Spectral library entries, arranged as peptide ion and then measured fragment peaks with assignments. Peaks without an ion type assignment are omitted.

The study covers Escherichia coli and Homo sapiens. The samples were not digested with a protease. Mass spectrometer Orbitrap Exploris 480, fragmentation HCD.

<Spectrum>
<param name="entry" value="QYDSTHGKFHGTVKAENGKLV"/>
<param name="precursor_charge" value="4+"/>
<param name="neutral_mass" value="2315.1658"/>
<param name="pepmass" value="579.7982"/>
<MZ>110.0713 118.0863 136.0756 231.1703 264.1343 275.1017 389.1439 390.1313 418.2367 530.3380 558.3256 574.6583 575.2988 575.5443 575.7935 592.7612 626.8574 637.3356 653.3165 671.8021 675.6881 715.2696 721.3306 730.3953 785.3786 858.5069 970.9484</MZ>
<height>23 26 11 32 22 12 7 9 7 7 11 7 36 97 100 16 8 11 12 10 13 8 18 17 8 8 8</height>
<annotation>"imm. H" "y1+" "imm. Y" "y2+" "a2+" "b2-NH3+" "b3-H2O+" "b3-NH3+" "y12+++" "y5+" "y11++" "y16+++" "precursor-H2O++++" "precursor-NH3++++" "precursor-NH3++++ iso1" "b10-NH3++" "y12++" "y18+++" "b18+++" "b12-NH3++" "y19+++" "b6-NH3+" "b13-NH3++" "y7+" "b14-NH3++" "y8+" "b18-NH3++"</annotation>
</Spectrum>
Certainty: 99%

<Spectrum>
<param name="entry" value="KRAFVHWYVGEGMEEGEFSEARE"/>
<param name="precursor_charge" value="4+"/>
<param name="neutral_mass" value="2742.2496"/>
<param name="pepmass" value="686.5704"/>
<MZ>110.0715 120.0810 130.0502 136.0759 159.0767 159.0924 169.0610 187.0717 241.0822 259.0919 298.1036 304.1624 316.1137 369.6745 375.1994 463.2628 504.2435 544.7944 591.2745 594.3290 602.3835 622.8376 706.8689 715.8708 738.3432 781.3931 845.9138 867.3824 906.3948 910.4359 924.4069 938.9436 1003.4680 1053.4482 1088.5791 1187.6484</MZ>
<height>35 97 10 36 8 11 6 26 12 10 9 8 6 9 34 9 32 17 100 21 8 12 6 81 90 46 54 18 6 18 46 23 26 15 9 9</height>
<annotation>"imm. H" "imm. F" "y1-H2O+" "imm. Y" "internal-GE-CO" "imm. W" "internal-GE-H2O" "internal-GE" "internal-EE-H2O" "internal-EE" "internal-EEG-H2O" "y2+" "internal-EEG" "y6++" "y3+" "b7++" "y4+" "b8++" "y5+" "b9++" "b5+" "b10++" "b12-H2O++" "b12++" "y6+" "b13++" "b14++" "y7+" "y8-H2O+" "b15++" "y8+" "b16++" "b17++" "y9+" "b8+" "b9+"</annotation>
</Spectrum>
Certainty: 99%

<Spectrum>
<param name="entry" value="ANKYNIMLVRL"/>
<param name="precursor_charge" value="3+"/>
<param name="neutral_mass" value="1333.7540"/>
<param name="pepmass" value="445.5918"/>
<MZ>132.1019 136.0758 169.0609 186.0873 217.1364 245.1316 271.1766 278.1132 288.2027 297.1548 314.1807 370.2461 387.2716 406.2073 459.2347 477.2444 500.3566 574.2614 591.2886 631.3962 676.3788 687.3404 704.3730 858.5243 1021.5861</MZ>
<height>5 10 3 4 7 5 6 4 6 3 5 3 46 4 6 6 100 12 30 73 4 7 20 8 9</height>
<annotation>"y1+" "imm. Y" "b2-NH3+" "b2+" "internal-IM-CO" "internal-IM" "y2-NH3+" "internal-YN" "y2+" "b3-NH3+" "b3+" "y3-NH3+" "y3+" "internal-NKY" "b4-H2O+" "b4+" "y4+" "b5-NH3+" "b5+" "y5+" "a6+" "b6-NH3+" "b6+" "y7+" "y8+"</annotation>
</Spectrum>
Certainty: 99%